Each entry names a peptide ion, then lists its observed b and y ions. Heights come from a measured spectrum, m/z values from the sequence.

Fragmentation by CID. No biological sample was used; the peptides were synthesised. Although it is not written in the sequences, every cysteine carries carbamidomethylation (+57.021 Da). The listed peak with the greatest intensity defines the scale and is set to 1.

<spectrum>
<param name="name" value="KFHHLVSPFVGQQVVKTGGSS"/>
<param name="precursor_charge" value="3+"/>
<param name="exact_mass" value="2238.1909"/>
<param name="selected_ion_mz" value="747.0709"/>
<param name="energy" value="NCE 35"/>
<MZ>332.19 367.71 381.72 408.17 413.23 425.24 431.74 473.77 495.76 524.28 536.27 547.30 550.29 573.81 596.83 625.35 635.34 647.34 663.37 689.37 695.87 734.40 753.40 762.44 788.92 802.94 845.46 849.47 852.47 862.46 913.99 916.52 946.53 967.04 982.52 990.52 995.55 1024.07 1047.54 1056.06 1067.58 1093.59 1146.61 1192.66 1249.68 1377.74 1390.73 1477.76</MZ>
<int>0.04 0.02 0.05 0.08 0.08 0.03 0.02 0.02 0.02 0.04 0.39 0.13 0.11 0.08 0.52 0.16 0.59 0.20 0.12 0.27 0.26 0.88 0.07 0.22 0.12 1.00 0.17 0.16 0.97 0.22 0.04 0.29 0.02 0.12 0.06 0.11 0.14 0.16 0.28 0.06 0.11 0.08 0.11 0.11 0.09 0.02 0.01 0.02</int>
<ann>"b5^2" "y8^2" "b6^2" "y5" "b3" "b7^2" "y9^2" "b8^2" "y10^2" "y11^2" "y6" "b9^2" "b4" "y12^2" "b10^2" "b11^2" "y7" "y13^2" "b5" "b12^2" "y14^2" "y8" "b13^2" "b6" "y16^2" "b14^2" "y17^2" "b7" "b15^2" "y9" "y18^2" "b16^2" "b8" "b17^2" "y19^2" "y10" "b18^2" "b19^2" "y11" "y20^2" "b20^2" "b9" "y12" "b10" "b11" "b12" "y14" "y15"</ann>
</spectrum>

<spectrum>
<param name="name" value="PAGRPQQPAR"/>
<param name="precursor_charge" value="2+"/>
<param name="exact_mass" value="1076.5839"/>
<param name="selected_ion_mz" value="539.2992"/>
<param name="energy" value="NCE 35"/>
<MZ>169.10 175.12 226.12 343.21 348.69 368.20 382.22 416.72 426.74 452.24 455.25 471.27 479.27 490.77 607.33 696.38 735.39 903.48</MZ>
<int>0.06 0.20 0.05 0.16 0.03 0.03 0.51 0.11 0.05 0.12 0.12 0.05 0.04 0.16 0.06 1.00 0.23 0.34</int>
<ann>"b2" "y1" "b3" "y3" "y6^2" "b7^2" "b4" "b8^2" "y7^2" "b9^2" "y8^2" "y4" "b5" "y9^2" "b6" "y6" "b7" "b9"</ann>
</spectrum>

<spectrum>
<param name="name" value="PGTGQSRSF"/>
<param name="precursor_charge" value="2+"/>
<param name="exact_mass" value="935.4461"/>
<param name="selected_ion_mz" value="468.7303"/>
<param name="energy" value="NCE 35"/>
<MZ>155.08 166.09 253.12 256.13 313.15 341.17 342.67 386.19 391.69 409.22 420.20 441.21 496.25 624.31 681.33 684.34 782.38 839.40</MZ>
<int>0.14 0.06 0.11 0.06 0.06 0.06 0.14 0.20 0.17 0.14 1.00 0.14 0.23 0.14 0.31 0.11 0.23 0.14</int>
<ann>"b2" "y1" "y2" "b3" "b4" "y6^2" "b7^2" "b8^2" "y7^2" "y3" "y8^2" "b5" "y4" "y5" "y6" "b7" "y7" "y8"</ann>
</spectrum>

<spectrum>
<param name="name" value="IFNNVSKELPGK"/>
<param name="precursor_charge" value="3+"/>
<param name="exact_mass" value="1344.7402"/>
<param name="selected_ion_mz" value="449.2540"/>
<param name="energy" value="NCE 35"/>
<MZ>147.11 204.13 261.16 301.19 375.20 379.72 402.22 414.27 429.26 466.75 486.28 523.29 543.31 571.81 588.31 600.32 616.84 671.41 932.48</MZ>
<int>0.02 0.03 0.14 0.53 0.12 0.02 0.03 0.12 0.03 0.03 0.13 0.11 1.00 0.10 0.03 0.01 0.56 0.02 0.05</int>
<ann>"y1" "y2" "b2" "y3" "b3" "y7^2" "b7^2" "y4" "y8^2" "b8^2" "y9^2" "b9^2" "y5" "b10^2" "b5" "b11^2" "y11^2" "y6" "b8"</ann>
</spectrum>

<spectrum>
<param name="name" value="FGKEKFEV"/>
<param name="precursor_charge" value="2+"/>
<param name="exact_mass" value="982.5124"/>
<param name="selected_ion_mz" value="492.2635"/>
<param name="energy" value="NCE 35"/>
<MZ>205.10 247.13 333.19 369.20 390.22 394.20 418.73 433.72 462.23 522.29 590.33 651.33 737.40 779.43 836.45 866.44</MZ>
<int>0.06 0.03 0.07 0.08 0.39 0.05 0.38 1.00 0.21 0.09 0.18 0.30 0.16 0.13 0.11 0.14</int>
<ann>"b2" "y2" "b3" "b6^2" "y6^2" "y3" "y7^2" "b7^2" "b4" "y4" "b5" "y5" "b6" "y6" "y7" "b7"</ann>
</spectrum>

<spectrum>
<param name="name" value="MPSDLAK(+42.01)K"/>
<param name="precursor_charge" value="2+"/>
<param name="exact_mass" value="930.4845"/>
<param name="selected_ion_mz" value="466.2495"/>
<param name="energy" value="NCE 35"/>
<MZ>147.11 229.10 316.13 317.22 352.20 388.26 400.73 431.16 501.34 544.24 615.28 616.37 703.40 785.39 800.45</MZ>
<int>0.02 0.09 0.04 0.04 0.03 0.08 1.00 0.05 0.08 0.03 0.02 0.08 0.40 0.05 0.62</int>
<ann>"y1" "b2" "b3" "y2" "y6^2" "y3" "y7^2" "b4" "y4" "b5" "b6" "y5" "y6" "b7" "y7"</ann>
</spectrum>